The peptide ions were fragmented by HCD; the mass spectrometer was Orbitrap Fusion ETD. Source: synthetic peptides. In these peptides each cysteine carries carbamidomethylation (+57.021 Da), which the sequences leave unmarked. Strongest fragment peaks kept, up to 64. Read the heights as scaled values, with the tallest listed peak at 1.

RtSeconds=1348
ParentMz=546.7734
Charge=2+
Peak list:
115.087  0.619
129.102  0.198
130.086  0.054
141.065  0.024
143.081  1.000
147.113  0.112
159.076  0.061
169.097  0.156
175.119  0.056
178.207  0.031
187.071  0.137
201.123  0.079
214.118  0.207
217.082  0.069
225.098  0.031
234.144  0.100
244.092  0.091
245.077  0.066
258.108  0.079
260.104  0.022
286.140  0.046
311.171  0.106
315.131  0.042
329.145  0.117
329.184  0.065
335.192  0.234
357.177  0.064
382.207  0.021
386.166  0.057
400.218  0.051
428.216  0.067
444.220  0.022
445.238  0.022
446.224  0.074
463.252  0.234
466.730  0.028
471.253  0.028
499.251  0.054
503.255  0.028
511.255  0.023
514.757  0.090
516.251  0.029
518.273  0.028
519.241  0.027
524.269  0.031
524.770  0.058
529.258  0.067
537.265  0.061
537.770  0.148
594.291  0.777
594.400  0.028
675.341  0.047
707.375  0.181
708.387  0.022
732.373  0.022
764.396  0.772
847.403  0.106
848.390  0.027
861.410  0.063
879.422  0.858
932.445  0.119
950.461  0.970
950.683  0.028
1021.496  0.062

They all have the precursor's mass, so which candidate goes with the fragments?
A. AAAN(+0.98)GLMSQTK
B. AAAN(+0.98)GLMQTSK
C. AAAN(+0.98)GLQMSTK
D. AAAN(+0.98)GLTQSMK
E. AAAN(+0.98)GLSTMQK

(B)
Count the b and y ions that match: 14 for A, 16 for B, 14 for C, 13 for D and 13 for E.

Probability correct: 99%
Ion assignments: 115.087: a2, 129.102: y1-H2O, 130.086: y1-NH3, 143.081: b2, 147.113: y1, 159.076: int(AN(+0.98)-CO), 187.071: int(AN(+0.98)), 214.118: b3, 234.144: y2, 244.092: int(AN(+0.98)G), 258.108: int(AAN(+0.98)), 260.104: int(MQ), 286.140: int(N(+0.98)GL), 315.131: int(AAN(+0.98)G), 329.145: b4, 335.192: y3, 357.177: int(AN(+0.98)GL), 386.166: b5, 445.238: y4-H2O, 446.224: y4-NH3, 463.252: y4, 466.730: y9-H2O++, 471.253: a6, 499.251: b6, 511.255: y10++, 537.770: precursor-H2O++, 594.291: y5, 707.375: y6, 708.387: y6 isotope, 764.396: y7, 861.410: y8-H2O, 879.422: y8, 932.445: y9-H2O, 950.461: y9, 1021.496: y10